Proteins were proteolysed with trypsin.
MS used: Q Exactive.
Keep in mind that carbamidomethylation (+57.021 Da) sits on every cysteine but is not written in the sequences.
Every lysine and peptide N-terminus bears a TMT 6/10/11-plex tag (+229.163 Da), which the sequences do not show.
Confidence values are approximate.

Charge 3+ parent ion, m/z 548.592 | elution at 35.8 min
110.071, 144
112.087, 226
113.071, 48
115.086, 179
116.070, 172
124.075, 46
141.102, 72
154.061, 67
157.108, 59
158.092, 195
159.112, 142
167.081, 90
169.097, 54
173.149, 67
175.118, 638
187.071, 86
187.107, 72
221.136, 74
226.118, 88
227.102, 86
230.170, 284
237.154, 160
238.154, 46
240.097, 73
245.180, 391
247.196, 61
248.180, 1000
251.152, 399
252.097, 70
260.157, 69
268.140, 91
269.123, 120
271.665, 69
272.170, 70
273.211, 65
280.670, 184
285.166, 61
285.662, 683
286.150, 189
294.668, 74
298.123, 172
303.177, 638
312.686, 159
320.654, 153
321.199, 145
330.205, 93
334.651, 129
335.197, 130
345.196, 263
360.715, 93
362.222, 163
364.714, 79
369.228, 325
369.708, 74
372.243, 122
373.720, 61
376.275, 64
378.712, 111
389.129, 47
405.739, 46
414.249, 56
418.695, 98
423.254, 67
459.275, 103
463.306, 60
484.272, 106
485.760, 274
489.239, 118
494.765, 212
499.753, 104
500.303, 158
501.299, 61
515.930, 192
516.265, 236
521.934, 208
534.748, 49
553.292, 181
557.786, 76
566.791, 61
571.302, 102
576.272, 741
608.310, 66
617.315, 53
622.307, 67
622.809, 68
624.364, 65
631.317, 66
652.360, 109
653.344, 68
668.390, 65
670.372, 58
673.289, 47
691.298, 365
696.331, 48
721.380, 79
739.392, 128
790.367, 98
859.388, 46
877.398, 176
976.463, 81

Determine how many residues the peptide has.
Length: 12 residues.

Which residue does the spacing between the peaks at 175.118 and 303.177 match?
Measured gap 128.059 versus residue mass 128.059: a match to glutamine (Q).

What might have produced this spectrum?
  DRS(ph)VSVDSGEQR	99%

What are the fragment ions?
112.087 → immonium R-NH3
157.108 → y1-H2O
158.092 → y1-NH3
159.112 → int(VS-CO)
169.097 → int(VS-H2O)
175.118 → y1
187.071 → int(GE)
187.107 → int(VS)
230.170 → whole tag
251.152 → b2^2
285.166 → y2-H2O
285.662 → b3-H3PO4^2
286.150 → y2-NH3
303.177 → y2
334.651 → b3^2
335.197 → b4-H3PO4^2
345.196 → b1
378.712 → b5-H3PO4^2
389.129 → int(DSGE)
418.695 → b5-H2O^2
484.272 → b2-NH3
485.760 → b7-H3PO4^2
489.239 → y4
501.299 → b2
515.930 → precursor-H3PO4^3
516.265 → precursor-H3PO4^3 iso1
534.748 → b7^2
557.786 → b9-H3PO4^2
576.272 → y5
622.307 → b10-H3PO4^2
622.809 → b10-H3PO4^2 iso1
673.289 → y6-H2O
691.298 → y6
790.367 → y7
859.388 → y8-H2O
877.398 → y8
976.463 → y9

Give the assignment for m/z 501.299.
The m/z 501.299 peak is b2, meaning the first 2 residues (DR), charge 1+.

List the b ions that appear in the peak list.
b1, b2, b3 and b7.